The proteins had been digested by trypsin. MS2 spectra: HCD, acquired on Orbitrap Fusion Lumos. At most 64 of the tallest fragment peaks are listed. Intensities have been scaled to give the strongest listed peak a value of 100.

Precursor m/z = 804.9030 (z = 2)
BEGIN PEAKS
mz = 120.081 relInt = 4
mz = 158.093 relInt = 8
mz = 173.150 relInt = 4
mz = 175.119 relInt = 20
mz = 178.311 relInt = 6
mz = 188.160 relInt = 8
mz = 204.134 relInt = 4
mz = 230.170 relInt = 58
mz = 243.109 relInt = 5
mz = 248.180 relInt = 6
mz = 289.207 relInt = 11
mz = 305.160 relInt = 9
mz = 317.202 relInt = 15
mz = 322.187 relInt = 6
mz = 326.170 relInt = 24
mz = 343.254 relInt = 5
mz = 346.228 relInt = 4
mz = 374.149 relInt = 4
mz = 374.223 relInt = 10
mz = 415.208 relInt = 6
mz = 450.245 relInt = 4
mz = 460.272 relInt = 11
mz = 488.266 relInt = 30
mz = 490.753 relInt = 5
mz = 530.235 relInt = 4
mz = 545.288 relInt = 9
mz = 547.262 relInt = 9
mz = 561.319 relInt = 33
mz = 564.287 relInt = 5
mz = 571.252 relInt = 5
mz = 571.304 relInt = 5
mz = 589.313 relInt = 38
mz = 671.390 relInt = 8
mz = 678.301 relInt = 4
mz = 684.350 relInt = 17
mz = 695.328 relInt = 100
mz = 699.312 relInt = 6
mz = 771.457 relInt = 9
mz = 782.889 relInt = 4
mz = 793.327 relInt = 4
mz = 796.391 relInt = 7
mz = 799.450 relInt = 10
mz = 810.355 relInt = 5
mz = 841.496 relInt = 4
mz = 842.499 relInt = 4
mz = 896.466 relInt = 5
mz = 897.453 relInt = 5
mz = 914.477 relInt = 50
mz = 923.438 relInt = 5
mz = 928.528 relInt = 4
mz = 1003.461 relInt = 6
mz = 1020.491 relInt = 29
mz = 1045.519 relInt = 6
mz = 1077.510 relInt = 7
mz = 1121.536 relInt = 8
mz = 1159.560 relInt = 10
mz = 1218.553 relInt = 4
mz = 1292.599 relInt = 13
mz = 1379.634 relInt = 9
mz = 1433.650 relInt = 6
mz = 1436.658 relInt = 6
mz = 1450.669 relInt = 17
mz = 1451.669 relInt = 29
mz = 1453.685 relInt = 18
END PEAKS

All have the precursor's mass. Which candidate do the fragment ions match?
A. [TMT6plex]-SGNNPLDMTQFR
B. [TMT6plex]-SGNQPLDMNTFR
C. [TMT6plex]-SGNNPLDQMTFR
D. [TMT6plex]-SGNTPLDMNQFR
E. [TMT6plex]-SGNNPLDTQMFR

Pick D, [TMT6plex]-SGNTPLDMNQFR. Totals of matched b and y ions: 9 for A, 7 for B, 7 for C, 18 for D and 7 for E.

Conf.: 99%
Peak identities:
* 175.119 = y1
* 322.187 = y2
* 450.245 = y3
* 564.287 = y4
* 695.328 = y5
* 810.355 = y6
* 923.438 = y7
* 1020.491 = y8
* 1121.536 = y9
* 1292.599 = y11
* 317.202 = b1
* 374.223 = b2
* 488.266 = b3
* 589.313 = b4
* 799.450 = b6
* 914.477 = b7
* 1045.519 = b8
* 1159.560 = b9
* 158.093 = y1-17
* 305.160 = y2-17
* 547.262 = y4-17
* 678.301 = y5-17
* 793.327 = y6-17
* 1003.461 = y8-17
* 1218.553 = y10-17
* 571.304 = b4-18
* 896.466 = b7-18
* 897.453 = b7-17
* 289.207 = a1
* 346.228 = a2
* 460.272 = a3
* 561.319 = a4
* 771.457 = a6
* 796.391 = precursor-17^2
* 243.109 = NQ internal
* 326.170 = PLD internal
* 374.149 = MNQ internal
* 571.252 = PLDMN internal
* 699.312 = PLDMNQ internal
* 120.081 = imm. F
* 230.170 = cleaved tag